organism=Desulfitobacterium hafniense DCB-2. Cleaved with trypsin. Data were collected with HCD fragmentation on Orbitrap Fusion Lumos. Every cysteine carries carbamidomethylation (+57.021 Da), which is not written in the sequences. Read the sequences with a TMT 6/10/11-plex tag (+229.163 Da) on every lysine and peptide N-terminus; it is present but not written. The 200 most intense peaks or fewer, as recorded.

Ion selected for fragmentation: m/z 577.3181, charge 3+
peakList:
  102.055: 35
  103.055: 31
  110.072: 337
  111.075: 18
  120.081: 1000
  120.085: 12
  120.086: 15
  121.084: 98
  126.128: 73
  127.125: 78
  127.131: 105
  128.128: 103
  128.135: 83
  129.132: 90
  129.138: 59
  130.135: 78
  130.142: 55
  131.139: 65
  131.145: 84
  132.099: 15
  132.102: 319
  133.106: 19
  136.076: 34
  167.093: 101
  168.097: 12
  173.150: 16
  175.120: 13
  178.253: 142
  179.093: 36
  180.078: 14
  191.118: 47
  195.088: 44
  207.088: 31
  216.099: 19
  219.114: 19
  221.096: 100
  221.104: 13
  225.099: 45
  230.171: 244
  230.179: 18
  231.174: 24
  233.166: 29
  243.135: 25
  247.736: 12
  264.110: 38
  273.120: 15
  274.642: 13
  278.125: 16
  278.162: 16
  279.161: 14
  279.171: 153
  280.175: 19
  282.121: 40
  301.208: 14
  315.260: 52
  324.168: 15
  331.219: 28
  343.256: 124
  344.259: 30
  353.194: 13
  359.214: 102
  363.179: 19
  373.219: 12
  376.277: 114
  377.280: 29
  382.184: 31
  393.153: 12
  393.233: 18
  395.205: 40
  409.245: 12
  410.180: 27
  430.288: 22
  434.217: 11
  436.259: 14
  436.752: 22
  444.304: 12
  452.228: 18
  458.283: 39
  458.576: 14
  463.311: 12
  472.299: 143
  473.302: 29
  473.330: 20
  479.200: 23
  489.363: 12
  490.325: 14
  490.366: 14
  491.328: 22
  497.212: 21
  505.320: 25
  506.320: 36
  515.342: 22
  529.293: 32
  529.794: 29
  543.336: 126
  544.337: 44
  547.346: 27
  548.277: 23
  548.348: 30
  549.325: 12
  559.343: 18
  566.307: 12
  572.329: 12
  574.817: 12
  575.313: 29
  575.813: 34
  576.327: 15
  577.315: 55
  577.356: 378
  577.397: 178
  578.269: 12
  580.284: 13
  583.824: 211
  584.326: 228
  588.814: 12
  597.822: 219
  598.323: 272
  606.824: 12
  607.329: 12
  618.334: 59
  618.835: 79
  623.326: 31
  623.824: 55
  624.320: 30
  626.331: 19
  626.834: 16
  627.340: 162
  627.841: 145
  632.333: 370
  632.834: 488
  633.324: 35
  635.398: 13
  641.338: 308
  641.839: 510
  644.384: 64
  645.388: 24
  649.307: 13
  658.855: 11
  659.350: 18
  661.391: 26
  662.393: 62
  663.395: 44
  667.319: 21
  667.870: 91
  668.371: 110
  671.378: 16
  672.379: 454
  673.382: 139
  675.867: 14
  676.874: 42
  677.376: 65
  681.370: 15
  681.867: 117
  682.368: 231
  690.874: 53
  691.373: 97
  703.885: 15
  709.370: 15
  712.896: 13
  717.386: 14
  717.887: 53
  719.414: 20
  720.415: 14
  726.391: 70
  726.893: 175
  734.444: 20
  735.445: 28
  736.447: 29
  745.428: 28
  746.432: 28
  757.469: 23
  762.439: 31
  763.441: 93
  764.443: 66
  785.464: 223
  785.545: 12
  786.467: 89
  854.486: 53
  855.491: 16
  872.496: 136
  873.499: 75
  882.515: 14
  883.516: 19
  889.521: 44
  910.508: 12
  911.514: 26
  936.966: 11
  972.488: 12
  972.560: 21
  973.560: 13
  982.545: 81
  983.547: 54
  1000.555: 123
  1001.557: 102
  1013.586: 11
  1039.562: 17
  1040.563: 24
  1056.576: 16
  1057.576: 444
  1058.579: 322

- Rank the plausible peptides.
  IEAELSQGHSVAFL (confidence 0.99)

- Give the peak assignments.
  120.081  immonium F
632.834  b(10)-H2O^2 iso1
672.379  b(4)
1057.576  b(8)
632.333  b(10)-H2O^2
110.072  immonium H
1058.579  b(8) iso1
132.102  y(1)
641.338  b(10)^2
598.323  b(9)^2 iso1
230.171  cleaved tag
785.464  b(5)
597.822  b(9)^2
279.171  y(2)
472.299  b(2)
673.382  b(4) iso1
872.496  b(6)
543.336  b(3)
343.256  b(1)
1000.555  b(7)
681.867  b(11)-H2O^2
127.131  tag reporter
128.128  tag reporter
1001.557  b(7) iso1
167.093  internal-GH-CO
121.084  immonium F iso1
129.132  tag reporter
786.467  b(5) iso1
131.145  tag reporter
128.135  tag reporter
982.545  b(7)-H2O
127.125  tag reporter
130.135  tag reporter
873.499  b(6) iso1
126.128  tag reporter
726.391  b(12)^2
131.139  tag reporter
644.384  a(4)
129.138  tag reporter
577.315  precursor^3
130.142  tag reporter
983.547  b(7)-H2O iso1
854.486  b(6)-H2O
690.874  b(11)^2
315.260  a(1)
191.118  internal-AF-CO
225.099  internal-HS
195.088  internal-GH
544.337  b(3) iso1
395.205  internal-HSVA
282.121  internal-GHS
264.110  internal-GHS-H2O
102.055  immonium E
207.088  internal-HS-H2O
344.259  b(1) iso1
473.302  b(2) iso1
410.180  internal-SQGH
243.135  internal-EL
231.174  cleaved tag iso1
645.388  a(4) iso1
757.469  a(5)
515.342  a(3)
972.560  a(7)
216.099  internal-SQ
133.106  y(1) iso1
219.114  internal-AF
280.175  y(2) iso1
111.075  immonium H iso1
1039.562  b(8)-H2O
855.491  b(6)-H2O iso1
273.120  internal-SQG
324.168  internal-HSV
717.386  b(12)-H2O^2
973.560  a(7) iso1
444.304  a(2)
588.814  b(9)-H2O^2
168.097  internal-GH-CO iso1

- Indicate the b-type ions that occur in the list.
  b1, b2, b3, b4, b5, b6, b7, b8, b9, b10, b11 and b12.

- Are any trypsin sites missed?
  No missed cleavages.

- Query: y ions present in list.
  y1 and y2.

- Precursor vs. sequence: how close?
  Compared with the calculated m/z (577.3156), the error amounts to +4.3 ppm.